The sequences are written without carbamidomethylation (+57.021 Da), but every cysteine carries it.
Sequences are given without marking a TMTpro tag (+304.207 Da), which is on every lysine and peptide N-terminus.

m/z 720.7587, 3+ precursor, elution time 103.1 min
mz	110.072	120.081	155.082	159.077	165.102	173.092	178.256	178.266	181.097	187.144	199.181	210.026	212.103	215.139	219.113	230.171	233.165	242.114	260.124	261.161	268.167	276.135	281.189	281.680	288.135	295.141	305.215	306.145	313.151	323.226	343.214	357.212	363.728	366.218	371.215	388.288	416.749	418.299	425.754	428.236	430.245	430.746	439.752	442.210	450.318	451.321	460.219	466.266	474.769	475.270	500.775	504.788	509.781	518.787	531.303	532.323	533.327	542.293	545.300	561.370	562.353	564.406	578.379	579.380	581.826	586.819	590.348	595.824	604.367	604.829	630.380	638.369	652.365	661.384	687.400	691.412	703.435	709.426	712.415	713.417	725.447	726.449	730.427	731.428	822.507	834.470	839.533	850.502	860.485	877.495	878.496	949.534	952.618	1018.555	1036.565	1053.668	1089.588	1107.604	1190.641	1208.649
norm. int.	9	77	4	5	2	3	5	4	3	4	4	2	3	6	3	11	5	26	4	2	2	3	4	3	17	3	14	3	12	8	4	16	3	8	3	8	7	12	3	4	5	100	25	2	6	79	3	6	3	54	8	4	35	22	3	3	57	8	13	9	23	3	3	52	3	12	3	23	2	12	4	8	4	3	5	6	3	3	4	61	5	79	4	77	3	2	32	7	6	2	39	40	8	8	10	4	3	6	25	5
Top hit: LDPTFASATLLFQK (0.99)
Modifications: only the fixed ones | Molecular formula: C89[13C]14H164N18[15N]4O27 | Precursor error: +2.6 ppm | Share of listed intensity explained: 61% | Organism: Mus musculus | Order taken from the database: none
Peak assignments: 451.321 -> y1; 579.380 -> y2; 726.449 -> y3; 363.728 -> y3^2; 839.533 -> y4; 952.618 -> y5; 1053.668 -> y6; 418.299 -> b1; 533.327 -> b2; 630.380 -> b3; 731.428 -> b4; 878.496 -> b5; 949.534 -> b6; 1036.565 -> b7; 1107.604 -> b8; 1208.649 -> b9; 561.370 -> y2-H2O; 562.353 -> y2-NH3; 281.680 -> y2-NH3^2; 709.426 -> y3-NH3; 822.507 -> y4-NH3; 713.417 -> b4-H2O; 860.485 -> b5-H2O; 1018.555 -> b7-H2O; 1089.588 -> b8-H2O; 1190.641 -> b9-H2O; 703.435 -> a4; 850.502 -> a5; 155.082 -> int AT-H2O; 159.077 -> int AS; 173.092 -> int AT; 187.144 -> int TL-CO; 215.139 -> int TL; 219.113 -> int FA; 233.165 -> int LF-CO; 242.114 -> int SAT-H2O; 260.124 -> int SAT; 261.161 -> int LF; 276.135 -> int FQ; 288.135 -> int FAS-H2O; 306.145 -> int FAS; 120.081 -> Imm-F; 305.215 -> cleaved tag

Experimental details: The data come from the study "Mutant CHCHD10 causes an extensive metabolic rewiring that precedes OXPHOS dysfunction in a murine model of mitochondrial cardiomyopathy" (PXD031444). The specimen is from Mus musculus. Recorded for this sample: material: heart. The digestion used trypsin. Fragmentation: HCD; instrument: Orbitrap Fusion Lumos.